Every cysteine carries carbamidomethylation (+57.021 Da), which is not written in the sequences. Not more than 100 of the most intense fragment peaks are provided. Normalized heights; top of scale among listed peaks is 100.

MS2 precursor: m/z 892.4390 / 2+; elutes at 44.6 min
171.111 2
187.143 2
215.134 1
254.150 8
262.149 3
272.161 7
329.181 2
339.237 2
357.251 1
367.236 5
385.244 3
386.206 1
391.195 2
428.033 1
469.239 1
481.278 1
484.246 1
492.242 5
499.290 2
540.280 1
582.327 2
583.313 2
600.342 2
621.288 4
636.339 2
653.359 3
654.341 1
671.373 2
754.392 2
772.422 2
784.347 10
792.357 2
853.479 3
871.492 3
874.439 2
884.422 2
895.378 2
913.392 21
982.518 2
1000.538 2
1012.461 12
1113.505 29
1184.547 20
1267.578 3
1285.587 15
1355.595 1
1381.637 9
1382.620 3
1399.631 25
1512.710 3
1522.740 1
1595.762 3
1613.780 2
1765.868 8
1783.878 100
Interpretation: GITINTATVEYETESR
Probability: 99%
Not ruled out: none
Modifications: none
Elemental formula: C75H122N20O30
Monoisotopic mass: 1782.8636 Da
Precursor error: -0.1 ppm
Bond coverage: 13 of 15
Observed mass: 1782.863 Da
Marked peaks:
171.111: b2
254.150: b3-H2O
262.149: y2
272.161: b3
329.181: int(TIN)
357.251: a4
367.236: b4-H2O
385.244: b4
391.195: y3
481.278: b5-H2O
492.242: y4
499.290: b5
582.327: b6-H2O
583.313: b6-NH3
600.342: b6
621.288: y5
653.359: b7-H2O
654.341: b7-NH3
671.373: b7
772.422: b8
784.347: y6
853.479: b9-H2O
871.492: b9
895.378: y7-H2O
913.392: y7
982.518: b10-H2O
1000.538: b10
1012.461: y8
1113.505: y9
1184.547: y10
1267.578: y11-H2O
1285.587: y11
1381.637: y12-H2O
1382.620: y12-NH3
1399.631: y12
1512.710: y13
1522.740: b14
1595.762: y14-H2O
1613.780: y14
1783.878: prec

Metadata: Conditions of this sample: organism: Physcomitrella patens. enzyme=trypsin. Spectrometer: TripleTOF 5600.